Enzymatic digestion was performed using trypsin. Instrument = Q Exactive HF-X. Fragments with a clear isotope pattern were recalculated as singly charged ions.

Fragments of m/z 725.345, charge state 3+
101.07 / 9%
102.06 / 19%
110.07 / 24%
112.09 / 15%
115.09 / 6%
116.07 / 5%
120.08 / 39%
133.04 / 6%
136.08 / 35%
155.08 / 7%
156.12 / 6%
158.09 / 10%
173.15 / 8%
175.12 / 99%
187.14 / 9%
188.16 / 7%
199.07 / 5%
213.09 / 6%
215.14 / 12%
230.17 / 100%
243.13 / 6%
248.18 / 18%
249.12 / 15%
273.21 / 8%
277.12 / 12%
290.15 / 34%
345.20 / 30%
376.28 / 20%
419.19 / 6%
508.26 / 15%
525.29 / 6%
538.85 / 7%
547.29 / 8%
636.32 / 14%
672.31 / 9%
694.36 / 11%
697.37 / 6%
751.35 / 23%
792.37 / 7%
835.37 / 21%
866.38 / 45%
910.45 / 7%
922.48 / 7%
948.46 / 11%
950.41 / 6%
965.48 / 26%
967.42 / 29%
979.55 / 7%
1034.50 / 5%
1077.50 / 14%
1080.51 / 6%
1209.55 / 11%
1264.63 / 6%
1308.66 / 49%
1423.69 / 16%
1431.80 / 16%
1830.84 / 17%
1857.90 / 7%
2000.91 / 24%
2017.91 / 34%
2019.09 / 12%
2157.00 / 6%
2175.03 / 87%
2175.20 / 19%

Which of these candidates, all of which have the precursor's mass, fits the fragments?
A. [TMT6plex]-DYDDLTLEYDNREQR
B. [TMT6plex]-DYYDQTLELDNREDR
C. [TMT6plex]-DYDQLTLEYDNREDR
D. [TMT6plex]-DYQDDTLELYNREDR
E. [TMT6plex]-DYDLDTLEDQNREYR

D

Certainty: confident, 99%
Labelled peaks: 230.17 (cleaved tag), 175.12 (y1), 1308.66 (y10), 866.38 (b5), 136.08 (imm(Y)), 290.15 (y2), 345.20 (b1), 967.42 (b6), 965.48 (y7), 751.35 (b4), 835.37 (y6-NH3), 102.06 (imm(E)), 1423.69 (y11), 112.09 (imm(R-NH3)), 508.26 (b2), 636.32 (b3), 1077.50 (y8-NH3), 215.14 (int(TL)), 948.46 (y7-NH3), 1209.55 (b8), 158.09 (y1-NH3), 101.07 (imm(Q)), 187.14 (int(TL-CO)), 672.31 (y5-NH3), 1080.51 (b7), 243.13 (int(LE)), 419.19 (y3)